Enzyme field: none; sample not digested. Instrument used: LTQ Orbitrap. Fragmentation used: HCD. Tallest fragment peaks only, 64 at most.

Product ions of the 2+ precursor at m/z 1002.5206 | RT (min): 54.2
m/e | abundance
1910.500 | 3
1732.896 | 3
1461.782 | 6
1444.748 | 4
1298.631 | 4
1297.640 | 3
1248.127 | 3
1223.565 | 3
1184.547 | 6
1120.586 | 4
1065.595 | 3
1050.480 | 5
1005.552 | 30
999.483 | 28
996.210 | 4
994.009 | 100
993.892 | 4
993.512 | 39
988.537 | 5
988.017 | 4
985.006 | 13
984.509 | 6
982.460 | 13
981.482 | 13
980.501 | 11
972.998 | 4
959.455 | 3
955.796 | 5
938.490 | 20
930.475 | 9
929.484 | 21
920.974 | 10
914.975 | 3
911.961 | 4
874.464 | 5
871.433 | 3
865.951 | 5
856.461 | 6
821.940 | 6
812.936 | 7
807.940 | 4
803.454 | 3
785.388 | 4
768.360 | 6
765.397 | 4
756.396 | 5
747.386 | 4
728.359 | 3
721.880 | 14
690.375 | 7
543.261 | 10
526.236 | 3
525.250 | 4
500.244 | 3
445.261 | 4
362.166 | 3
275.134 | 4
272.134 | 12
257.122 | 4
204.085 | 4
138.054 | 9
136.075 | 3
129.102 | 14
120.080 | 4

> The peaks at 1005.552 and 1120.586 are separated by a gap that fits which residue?
A difference of 115.034 is observed; it matches aspartate (D), residue mass 115.027.

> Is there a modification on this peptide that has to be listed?
No, there is none to report.

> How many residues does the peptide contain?
17 residues long.

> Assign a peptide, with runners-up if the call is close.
{"RDRDLEVDTTLKSLSQQ": "99%"}

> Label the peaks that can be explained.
{"994.009": "precursor-NH3²⁺", "993.512": "precursor-H2O²⁺", "1005.552": "y9", "999.483": "b8", "929.484": "b16²⁺", "721.880": "b12²⁺", "982.460": "b8-NH3", "272.134": "b2", "543.261": "b4", "920.974": "b16-NH3²⁺", "690.375": "y6", "812.936": "b14-H2O²⁺", "1184.547": "b10-NH3", "821.940": "b14²⁺", "768.360": "b6-NH3", "1461.782": "y13", "756.396": "b13-H2O²⁺", "785.388": "b6", "257.122": "y2-H2O", "1120.586": "y10", "275.134": "y2", "525.250": "b4-H2O", "765.397": "b13²⁺", "1444.748": "y13-NH3", "362.166": "y3", "1732.896": "y15", "500.244": "b8²⁺", "803.454": "y7", "1297.640": "b11-NH3", "526.236": "b4-NH3"}

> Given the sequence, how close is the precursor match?
Error in ppm: -0.8 (calculated m/z 1002.5214).

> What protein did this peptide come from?
Collagen alpha-1(I) chain (COL1A1, P02452), residues 1225 to 1241.